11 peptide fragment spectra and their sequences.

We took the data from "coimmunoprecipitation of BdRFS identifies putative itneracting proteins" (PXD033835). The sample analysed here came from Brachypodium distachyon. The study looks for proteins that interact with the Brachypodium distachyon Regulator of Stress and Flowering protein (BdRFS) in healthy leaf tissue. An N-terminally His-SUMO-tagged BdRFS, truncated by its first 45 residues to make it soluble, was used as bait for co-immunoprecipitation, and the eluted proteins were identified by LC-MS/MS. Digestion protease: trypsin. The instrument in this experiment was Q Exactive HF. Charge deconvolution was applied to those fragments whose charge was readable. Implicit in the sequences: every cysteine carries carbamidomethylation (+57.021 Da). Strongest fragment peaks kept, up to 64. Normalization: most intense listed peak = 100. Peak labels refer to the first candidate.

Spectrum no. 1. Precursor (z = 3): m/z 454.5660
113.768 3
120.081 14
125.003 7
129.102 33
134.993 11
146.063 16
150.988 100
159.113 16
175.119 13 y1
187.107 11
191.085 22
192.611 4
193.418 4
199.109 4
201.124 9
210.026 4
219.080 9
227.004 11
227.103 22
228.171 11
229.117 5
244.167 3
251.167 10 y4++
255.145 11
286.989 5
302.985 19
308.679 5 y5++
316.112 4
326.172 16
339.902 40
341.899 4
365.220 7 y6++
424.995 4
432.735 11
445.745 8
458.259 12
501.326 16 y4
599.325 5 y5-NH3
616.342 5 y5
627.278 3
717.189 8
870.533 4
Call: STAPEM[Oxidation]LDVARR (90%)
PTMs: oxidation on M6
Calculated mass: 1360.6769 Da
Error: -0.5 ppm
Intensity explained: 12%
Backbone bonds with an ion: 4 of 11

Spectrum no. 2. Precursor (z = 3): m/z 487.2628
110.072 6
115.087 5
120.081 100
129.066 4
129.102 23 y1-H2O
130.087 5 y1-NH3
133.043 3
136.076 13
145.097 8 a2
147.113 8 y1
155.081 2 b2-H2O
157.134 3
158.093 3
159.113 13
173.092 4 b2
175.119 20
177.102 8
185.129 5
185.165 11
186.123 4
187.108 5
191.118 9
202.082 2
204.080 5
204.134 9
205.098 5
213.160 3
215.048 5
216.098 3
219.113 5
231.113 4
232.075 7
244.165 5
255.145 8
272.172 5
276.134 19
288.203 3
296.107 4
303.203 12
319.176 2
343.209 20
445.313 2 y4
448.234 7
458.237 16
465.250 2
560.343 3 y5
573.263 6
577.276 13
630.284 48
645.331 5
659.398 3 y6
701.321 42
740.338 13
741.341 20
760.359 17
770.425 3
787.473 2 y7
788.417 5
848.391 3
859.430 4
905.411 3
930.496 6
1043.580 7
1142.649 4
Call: TASNEAVQVDIGKK (85%)
PTMs: none
Calculated mass: 1458.7678 Da
Error: -0.9 ppm
Intensity explained: 10%
Backbone bonds with an ion: 6 of 13

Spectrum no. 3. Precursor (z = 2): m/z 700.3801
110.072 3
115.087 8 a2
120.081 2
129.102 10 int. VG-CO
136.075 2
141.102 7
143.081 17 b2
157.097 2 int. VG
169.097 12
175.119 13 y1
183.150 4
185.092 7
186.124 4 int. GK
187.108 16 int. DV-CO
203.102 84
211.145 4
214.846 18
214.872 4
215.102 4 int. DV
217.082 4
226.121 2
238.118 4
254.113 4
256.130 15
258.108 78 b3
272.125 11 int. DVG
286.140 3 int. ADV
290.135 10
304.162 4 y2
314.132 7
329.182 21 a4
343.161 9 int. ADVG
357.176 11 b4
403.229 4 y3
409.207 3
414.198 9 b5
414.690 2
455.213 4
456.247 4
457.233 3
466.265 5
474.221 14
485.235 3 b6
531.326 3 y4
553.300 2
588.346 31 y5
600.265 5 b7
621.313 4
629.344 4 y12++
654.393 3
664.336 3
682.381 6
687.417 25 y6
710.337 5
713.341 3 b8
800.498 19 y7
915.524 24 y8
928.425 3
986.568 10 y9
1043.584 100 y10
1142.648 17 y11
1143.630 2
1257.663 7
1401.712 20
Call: AADVGADLVGKVER (99%)
PTMs: none
Calculated mass: 1398.7467 Da
Error: -0.7 ppm
Intensity explained: 62%
Backbone bonds with an ion: 12 of 13

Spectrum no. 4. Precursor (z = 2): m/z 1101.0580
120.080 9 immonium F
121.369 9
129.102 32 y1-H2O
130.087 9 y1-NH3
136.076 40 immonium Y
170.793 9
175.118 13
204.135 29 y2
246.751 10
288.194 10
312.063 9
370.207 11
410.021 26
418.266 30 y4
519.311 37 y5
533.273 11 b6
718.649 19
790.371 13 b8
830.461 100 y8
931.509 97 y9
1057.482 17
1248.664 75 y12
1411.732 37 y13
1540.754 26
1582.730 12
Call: LAYGGAQEYFGITPDVTTLGK (90%)
PTMs: none
Calculated mass: 2200.1052 Da
Error: -1.7 ppm
Intensity explained: 75%
Backbone bonds with an ion: 8 of 20

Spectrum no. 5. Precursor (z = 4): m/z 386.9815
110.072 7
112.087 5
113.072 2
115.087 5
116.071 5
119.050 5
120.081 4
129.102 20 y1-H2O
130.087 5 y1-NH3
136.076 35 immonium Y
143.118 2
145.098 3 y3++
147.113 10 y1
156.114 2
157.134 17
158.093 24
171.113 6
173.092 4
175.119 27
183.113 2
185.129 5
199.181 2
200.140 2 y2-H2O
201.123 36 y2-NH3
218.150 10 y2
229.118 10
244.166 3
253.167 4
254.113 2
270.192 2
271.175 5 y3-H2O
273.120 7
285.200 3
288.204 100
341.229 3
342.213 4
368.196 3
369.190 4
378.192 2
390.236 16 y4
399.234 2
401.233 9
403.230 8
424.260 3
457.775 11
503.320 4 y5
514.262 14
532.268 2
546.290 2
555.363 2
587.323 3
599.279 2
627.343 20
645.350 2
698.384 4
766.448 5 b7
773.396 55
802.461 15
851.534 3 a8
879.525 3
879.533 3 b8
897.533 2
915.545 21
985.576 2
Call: LKKPDPSIYITAAK (99%)
PTMs: none
Calculated mass: 1543.8974 Da
Error: -0.3 ppm
Intensity explained: 26%
Backbone bonds with an ion: 7 of 13

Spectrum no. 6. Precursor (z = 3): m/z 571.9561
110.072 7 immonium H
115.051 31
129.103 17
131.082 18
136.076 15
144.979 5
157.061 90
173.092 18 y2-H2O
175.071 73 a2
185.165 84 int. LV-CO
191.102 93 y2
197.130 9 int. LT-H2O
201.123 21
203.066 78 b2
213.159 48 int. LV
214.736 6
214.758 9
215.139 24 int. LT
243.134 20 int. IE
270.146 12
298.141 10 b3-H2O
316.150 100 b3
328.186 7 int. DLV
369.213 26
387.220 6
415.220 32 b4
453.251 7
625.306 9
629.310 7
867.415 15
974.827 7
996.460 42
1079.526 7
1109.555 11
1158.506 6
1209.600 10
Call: SDLVIETHKEEELTA (90%)
PTMs: none
Calculated mass: 1712.8469 Da
Error: -0.2 ppm
Intensity explained: 61%
Backbone bonds with an ion: 4 of 14

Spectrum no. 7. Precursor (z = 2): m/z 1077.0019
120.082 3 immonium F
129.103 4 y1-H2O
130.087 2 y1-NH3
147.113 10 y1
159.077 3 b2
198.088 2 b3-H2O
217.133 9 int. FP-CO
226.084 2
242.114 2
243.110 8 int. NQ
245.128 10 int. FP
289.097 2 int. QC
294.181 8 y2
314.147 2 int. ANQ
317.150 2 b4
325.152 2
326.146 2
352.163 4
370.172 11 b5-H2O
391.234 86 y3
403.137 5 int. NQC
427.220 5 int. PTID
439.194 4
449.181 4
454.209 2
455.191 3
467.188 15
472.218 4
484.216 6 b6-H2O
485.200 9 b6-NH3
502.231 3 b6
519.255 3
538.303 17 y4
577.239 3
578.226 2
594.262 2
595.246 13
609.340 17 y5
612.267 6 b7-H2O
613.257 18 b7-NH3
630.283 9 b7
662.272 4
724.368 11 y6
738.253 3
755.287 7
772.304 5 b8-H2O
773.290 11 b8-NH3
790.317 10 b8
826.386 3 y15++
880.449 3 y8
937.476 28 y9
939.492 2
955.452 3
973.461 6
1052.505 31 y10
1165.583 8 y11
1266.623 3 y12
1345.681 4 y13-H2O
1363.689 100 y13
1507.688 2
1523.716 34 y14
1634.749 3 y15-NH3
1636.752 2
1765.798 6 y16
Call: GTGTANQCPTIDGGVDAFPFK (99%)
PTMs: only the fixed ones
Calculated mass: 2151.9895 Da
Error: -0.1 ppm
Intensity explained: 84%
Backbone bonds with an ion: 17 of 20

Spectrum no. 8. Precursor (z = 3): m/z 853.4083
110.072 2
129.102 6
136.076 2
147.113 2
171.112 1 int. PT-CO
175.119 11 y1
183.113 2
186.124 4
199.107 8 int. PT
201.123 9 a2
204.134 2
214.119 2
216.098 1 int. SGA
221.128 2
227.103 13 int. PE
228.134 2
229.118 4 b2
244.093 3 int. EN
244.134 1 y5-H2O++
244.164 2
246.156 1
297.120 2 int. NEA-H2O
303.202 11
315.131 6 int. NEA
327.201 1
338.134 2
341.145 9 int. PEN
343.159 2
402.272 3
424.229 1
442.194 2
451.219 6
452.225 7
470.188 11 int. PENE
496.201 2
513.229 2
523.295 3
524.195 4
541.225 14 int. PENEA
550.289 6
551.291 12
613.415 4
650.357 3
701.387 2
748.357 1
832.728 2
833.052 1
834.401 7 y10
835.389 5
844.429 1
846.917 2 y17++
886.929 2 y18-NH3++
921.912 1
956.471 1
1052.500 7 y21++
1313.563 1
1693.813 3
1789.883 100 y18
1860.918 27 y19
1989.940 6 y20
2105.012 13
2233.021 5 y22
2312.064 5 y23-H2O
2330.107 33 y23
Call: EVPENEAPPTFLREDGSGAGSGSVR (90%)
PTMs: none
Calculated mass: 2557.2045 Da
Error: -0.5 ppm
Intensity explained: 68%
Backbone bonds with an ion: 9 of 24

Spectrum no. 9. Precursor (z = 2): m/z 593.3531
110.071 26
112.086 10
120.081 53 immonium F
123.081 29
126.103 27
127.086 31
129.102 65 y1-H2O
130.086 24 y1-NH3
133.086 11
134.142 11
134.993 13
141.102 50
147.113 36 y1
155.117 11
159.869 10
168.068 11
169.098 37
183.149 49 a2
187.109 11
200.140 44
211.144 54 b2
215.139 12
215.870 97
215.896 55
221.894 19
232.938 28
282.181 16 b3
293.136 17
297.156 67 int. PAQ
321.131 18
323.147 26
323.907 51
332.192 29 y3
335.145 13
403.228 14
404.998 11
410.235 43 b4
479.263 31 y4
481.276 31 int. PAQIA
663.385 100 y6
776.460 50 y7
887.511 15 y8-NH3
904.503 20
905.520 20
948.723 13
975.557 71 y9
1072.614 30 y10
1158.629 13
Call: LPAQIAIFGQK (99%)
PTMs: none
Calculated mass: 1184.6917 Da
Error: -0.1 ppm
Intensity explained: 50%
Backbone bonds with an ion: 8 of 10

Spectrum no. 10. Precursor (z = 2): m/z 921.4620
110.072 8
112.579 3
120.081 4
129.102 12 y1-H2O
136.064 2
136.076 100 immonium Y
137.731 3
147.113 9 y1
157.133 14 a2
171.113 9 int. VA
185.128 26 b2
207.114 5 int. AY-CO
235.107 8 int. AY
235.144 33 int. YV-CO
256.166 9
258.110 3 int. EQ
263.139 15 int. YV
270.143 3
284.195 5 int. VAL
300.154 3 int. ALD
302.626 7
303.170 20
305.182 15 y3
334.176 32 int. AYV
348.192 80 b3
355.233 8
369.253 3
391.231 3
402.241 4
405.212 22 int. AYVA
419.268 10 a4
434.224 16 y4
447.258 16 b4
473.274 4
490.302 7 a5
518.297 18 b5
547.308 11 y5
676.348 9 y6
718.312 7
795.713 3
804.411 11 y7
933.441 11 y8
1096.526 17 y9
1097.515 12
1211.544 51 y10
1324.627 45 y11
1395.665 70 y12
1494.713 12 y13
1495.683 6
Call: LAYVALDYEQELESAK (99%)
PTMs: none
Calculated mass: 1840.9095 Da
Error: -0.0 ppm
Intensity explained: 86%
Backbone bonds with an ion: 13 of 15

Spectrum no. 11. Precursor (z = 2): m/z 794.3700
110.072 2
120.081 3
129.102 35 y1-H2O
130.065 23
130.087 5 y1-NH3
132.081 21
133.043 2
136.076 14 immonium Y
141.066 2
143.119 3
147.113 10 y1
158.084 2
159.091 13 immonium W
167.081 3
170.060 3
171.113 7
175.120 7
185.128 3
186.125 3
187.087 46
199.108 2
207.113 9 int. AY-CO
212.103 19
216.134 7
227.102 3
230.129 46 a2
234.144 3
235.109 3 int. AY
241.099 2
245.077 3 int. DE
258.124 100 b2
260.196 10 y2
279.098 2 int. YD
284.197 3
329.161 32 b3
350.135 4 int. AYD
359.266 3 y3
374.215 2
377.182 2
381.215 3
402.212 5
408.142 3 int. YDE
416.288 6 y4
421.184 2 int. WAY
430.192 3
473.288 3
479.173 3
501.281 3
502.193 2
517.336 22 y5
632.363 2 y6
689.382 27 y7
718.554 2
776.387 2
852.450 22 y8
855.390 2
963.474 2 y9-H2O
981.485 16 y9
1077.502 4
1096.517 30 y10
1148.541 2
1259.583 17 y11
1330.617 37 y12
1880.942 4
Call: AWAYDEYGDTGVLK (98%)
PTMs: none
Calculated mass: 1586.7253 Da
Error: +0.1 ppm
Intensity explained: 69%
Backbone bonds with an ion: 12 of 13